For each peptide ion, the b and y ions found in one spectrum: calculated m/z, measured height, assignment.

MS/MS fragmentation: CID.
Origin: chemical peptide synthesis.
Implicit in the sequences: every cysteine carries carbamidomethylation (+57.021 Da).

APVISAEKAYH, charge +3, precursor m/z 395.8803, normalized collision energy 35
	169.097 (88) b2
	381.250 (59) b4
	390.177 (59) y3
	403.196 (88) y7++
	459.738 (265) y8++
	509.272 (1000) y9++
	557.798 (294) y10++
	805.384 (29) y7

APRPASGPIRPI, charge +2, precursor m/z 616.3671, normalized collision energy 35
	229.155 (77) y2
	325.198 (110) b3
	326.711 (11) y6++
	367.701 (77) b8++
	385.256 (11) y3
	424.243 (22) b9++
	454.272 (33) y9++
	493.288 (77) b5
	502.293 (1000) b10++
	532.322 (198) y10++
	550.820 (66) b11++
	580.320 (77) b6
	595.393 (55) y5
	637.342 (77) b7
	652.414 (44) y6
	734.394 (11) b8
	739.446 (55) y7
	810.483 (33) y8
	847.478 (143) b9
	907.536 (681) y9
	1003.580 (22) b10

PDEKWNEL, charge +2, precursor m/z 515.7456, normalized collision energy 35
	213.087 (170) b2
	261.145 (30) y2
	342.130 (170) b3
	375.187 (110) y3
	385.677 (60) b6++
	409.706 (30) y6++
	450.198 (1000) b7++
	470.225 (160) b4
	561.267 (60) y4
	656.304 (150) b5
	689.362 (120) y5
	770.347 (150) b6
	818.404 (320) y6
	899.389 (200) b7
	933.431 (220) y7

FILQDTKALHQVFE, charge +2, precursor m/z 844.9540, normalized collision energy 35
	261.160 (100) b2
	295.129 (60) y2
	374.244 (80) b3
	394.197 (20) y3
	459.258 (20) b8++
	486.269 (20) y8++
	502.302 (80) b4
	522.256 (110) y4
	536.793 (20) y9++
	584.330 (100) b10++
	594.306 (30) y10++
	617.329 (140) b5
	648.359 (350) b11++
	658.336 (90) y11++
	659.315 (440) y5
	697.893 (510) b12++
	714.878 (250) y12++
	718.377 (90) b6
	771.427 (1000) b13++
	772.399 (400) y6
	917.509 (140) b8
	971.531 (130) y8
	1030.593 (370) b9
	1072.579 (270) y9
	1167.652 (360) b10
	1187.605 (200) y10
	1295.711 (70) b11
	1315.664 (60) y11
	1394.779 (50) b12
	1428.748 (70) y12

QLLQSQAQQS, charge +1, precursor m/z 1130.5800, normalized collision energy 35
	355.234 (40) b3
	362.167 (27) y3
	433.204 (27) y4
	483.293 (53) b4
	561.263 (93) y5
	570.325 (80) b5
	648.295 (213) y6
	698.383 (120) b6
	769.420 (320) b7
	776.353 (213) y7
	889.437 (320) y8
	897.479 (573) b8
	1002.521 (13) y9
	1025.537 (1000) b9

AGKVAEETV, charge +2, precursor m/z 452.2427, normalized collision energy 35
	129.066 (28) b2
	219.134 (472) y2
	257.161 (194) b3
	348.177 (250) y3
	356.229 (194) b4
	393.703 (778) b8++
	427.266 (694) b5
	477.219 (361) y4
	548.256 (139) y5
	556.309 (611) b6
	647.325 (194) y6
	685.352 (722) b7
	775.420 (56) y7
	786.399 (1000) b8

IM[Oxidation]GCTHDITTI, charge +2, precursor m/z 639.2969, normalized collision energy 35
	233.150 (222) y2
	261.127 (63) b2
	334.197 (111) y3
	416.160 (32) b7++
	447.281 (16) y4
	472.702 (127) b8++
	478.179 (32) b4
	480.726 (32) y8++
	509.237 (63) y9++
	523.226 (286) b9++
	562.308 (16) y5
	573.750 (1000) b10++
	579.227 (16) b5
	582.755 (238) y10++
	716.285 (48) b6
	800.415 (32) y7
	831.312 (95) b7
	944.396 (540) b8
	1017.467 (270) y9
	1045.444 (492) b9
	1146.492 (48) b10
	1164.502 (16) y10

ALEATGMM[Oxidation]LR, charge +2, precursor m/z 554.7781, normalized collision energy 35
	175.119 (68) y1
	185.128 (192) b2
	288.203 (137) y2
	312.154 (27) y5++
	314.171 (178) b3
	362.678 (41) y6++
	385.208 (233) b4
	435.238 (205) y3
	462.717 (466) y8++
	486.256 (479) b5
	519.260 (68) y9++
	543.277 (110) b6
	566.279 (260) y4
	623.300 (1000) y5
	674.318 (110) b7
	724.348 (658) y6
	795.385 (521) y7
	821.353 (96) b8
	924.428 (411) y8
	934.437 (205) b9

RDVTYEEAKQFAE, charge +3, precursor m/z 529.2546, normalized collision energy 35
	219.098 (40) y2
	366.166 (20) y3
	382.682 (30) b6++
	411.703 (20) y7++
	447.204 (90) b7++
	472.251 (30) b4
	476.225 (30) y8++
	482.722 (70) b8++
	494.225 (10) y4
	546.770 (20) b9++
	610.799 (70) b10++
	622.320 (50) y5
	635.315 (40) b5
	684.333 (300) b11++
	693.357 (40) y6
	719.852 (1000) b12++
	764.357 (40) b6
	822.399 (30) y7
	893.400 (20) b7
	964.437 (30) b8

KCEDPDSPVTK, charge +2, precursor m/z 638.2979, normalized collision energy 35
	248.160 (80) y2
	289.133 (40) b2
	347.229 (20) y3
	372.200 (20) y7++
	373.145 (10) b6++
	418.175 (30) b3
	444.282 (150) y4
	465.187 (20) b8++
	514.721 (120) b9++
	531.314 (600) y5
	533.202 (760) b4
	565.245 (100) b10++
	574.250 (180) y10++
	630.255 (580) b5
	646.341 (20) y6
	743.393 (1000) y7
	745.282 (510) b6
	832.314 (130) b7
	858.420 (170) y8
	987.463 (150) y9
	1028.435 (240) b9
	1129.483 (100) b10
	1147.494 (410) y10

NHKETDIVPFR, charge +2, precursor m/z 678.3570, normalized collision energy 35
	252.109 (360) b2
	305.651 (10) b5++
	322.187 (30) y2
	363.164 (140) b6++
	373.713 (20) y6++
	380.204 (110) b3
	419.240 (710) y3
	419.706 (110) b7++
	469.241 (10) b8++
	488.759 (20) y8++
	509.247 (160) b4
	518.309 (240) y4
	552.806 (220) y9++
	610.294 (60) b5
	621.336 (300) y10++
	631.393 (630) y5
	725.321 (330) b6
	746.420 (140) y6
	838.405 (170) b7
	847.467 (460) y7
	937.474 (360) b8
	976.510 (1000) y8
	1104.605 (820) y9
	1181.595 (40) b10

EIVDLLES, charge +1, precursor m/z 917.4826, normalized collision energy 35
	342.202 (30) b3
	457.229 (40) b4
	570.313 (270) b5
	576.288 (30) y5
	675.356 (30) y6
	683.397 (520) b6
	812.440 (1000) b7